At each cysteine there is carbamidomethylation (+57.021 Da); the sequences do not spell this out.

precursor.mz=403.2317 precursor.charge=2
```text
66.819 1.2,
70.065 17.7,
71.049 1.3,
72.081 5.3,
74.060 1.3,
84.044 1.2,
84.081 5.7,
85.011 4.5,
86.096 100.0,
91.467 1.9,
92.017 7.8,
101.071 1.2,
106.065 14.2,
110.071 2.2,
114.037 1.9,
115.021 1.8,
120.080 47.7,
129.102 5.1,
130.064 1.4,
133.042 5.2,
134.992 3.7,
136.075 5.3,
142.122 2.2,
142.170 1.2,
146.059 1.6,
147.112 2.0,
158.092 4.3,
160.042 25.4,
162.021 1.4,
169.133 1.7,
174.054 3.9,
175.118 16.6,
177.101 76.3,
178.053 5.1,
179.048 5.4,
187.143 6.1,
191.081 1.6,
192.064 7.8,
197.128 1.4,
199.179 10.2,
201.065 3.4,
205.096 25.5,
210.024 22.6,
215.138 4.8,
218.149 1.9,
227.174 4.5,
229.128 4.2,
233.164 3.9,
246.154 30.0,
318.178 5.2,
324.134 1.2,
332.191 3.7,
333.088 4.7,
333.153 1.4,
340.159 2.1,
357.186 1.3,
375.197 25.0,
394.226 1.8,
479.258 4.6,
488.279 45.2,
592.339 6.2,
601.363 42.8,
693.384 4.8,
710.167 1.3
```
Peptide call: GFLLEAR [99%]
Modified residues: none; Molecular formula: C37H60N10O10; Backbone bonds with an ion: 5 of 6; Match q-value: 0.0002; Protein match: Ferric-chelate reductase 1 (FRRS1, Q6ZNA5); Protein positions: 75-81; Measured neutral mass: 804.449 Da; Stretches of unproven order: G1-F2
Interpreted peaks: y1 +R (175.118), y2 +A (246.154), y3 +E (375.197), y4 +L (488.279), y5 +L (601.363), b2 +GF (205.096), b3 +L (318.178), y1-17 (158.092), y2-17 (229.128), y3-18 (357.186), a2 (177.101), parent-18(2+) (394.226), int(LL-28) (199.179), int(LL) (227.174), imm E-18 (84.044), imm L/I (86.096), imm F (120.080)

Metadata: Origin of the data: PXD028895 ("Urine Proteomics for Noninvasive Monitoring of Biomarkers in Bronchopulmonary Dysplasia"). The sample comes from Homo sapiens. Recorded for this sample: material: urine; time: within 72 hours of birth; extract: MStern Blotting tryptic digest. Proteins were digested with trypsin. The spectra come from Q Exactive, and fragmentation was by HCD.